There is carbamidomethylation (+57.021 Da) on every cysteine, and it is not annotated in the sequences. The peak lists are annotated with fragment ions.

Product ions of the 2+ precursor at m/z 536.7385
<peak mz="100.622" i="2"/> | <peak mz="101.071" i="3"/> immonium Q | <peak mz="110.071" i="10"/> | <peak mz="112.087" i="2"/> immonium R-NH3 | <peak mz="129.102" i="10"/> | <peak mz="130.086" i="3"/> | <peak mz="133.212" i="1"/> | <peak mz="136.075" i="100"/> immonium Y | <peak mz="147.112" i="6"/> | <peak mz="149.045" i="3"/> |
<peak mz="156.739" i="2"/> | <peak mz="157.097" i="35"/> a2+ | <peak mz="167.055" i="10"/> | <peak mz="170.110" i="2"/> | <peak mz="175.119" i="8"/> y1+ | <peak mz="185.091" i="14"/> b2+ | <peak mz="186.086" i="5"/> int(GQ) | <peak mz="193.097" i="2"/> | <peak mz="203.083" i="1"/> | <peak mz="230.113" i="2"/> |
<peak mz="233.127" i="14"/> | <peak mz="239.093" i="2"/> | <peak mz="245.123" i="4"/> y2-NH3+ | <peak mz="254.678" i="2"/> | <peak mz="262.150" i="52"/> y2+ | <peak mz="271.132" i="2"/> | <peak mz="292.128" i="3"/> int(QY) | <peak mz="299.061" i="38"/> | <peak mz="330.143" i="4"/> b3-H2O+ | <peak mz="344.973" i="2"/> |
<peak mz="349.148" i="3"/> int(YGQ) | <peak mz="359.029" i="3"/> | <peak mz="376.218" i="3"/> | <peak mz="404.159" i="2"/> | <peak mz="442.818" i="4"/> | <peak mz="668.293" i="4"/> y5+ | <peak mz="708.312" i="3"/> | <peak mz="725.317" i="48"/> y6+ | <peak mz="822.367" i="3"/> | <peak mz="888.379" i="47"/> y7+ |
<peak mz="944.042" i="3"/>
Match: SPYGQYDSR (99%)
PTMs: none
Elemental formula: C46H65N13O17
Cleavages seen: 5 of 8
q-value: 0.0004
Source protein: Peptidase S8/S53 domain-containing protein (HMPREF9195_01547, A0AA87TG59)
Residues: 501-509
Residues the ladder does not order: S1-P2, Q5-D7

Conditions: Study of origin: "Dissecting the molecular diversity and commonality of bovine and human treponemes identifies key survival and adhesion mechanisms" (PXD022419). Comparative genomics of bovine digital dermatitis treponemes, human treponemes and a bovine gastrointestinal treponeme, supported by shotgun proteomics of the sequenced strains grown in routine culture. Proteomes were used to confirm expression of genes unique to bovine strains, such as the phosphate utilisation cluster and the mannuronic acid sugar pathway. The sample: material: cell pellet. Protease for the digest: trypsin. Instrument used: Q Exactive.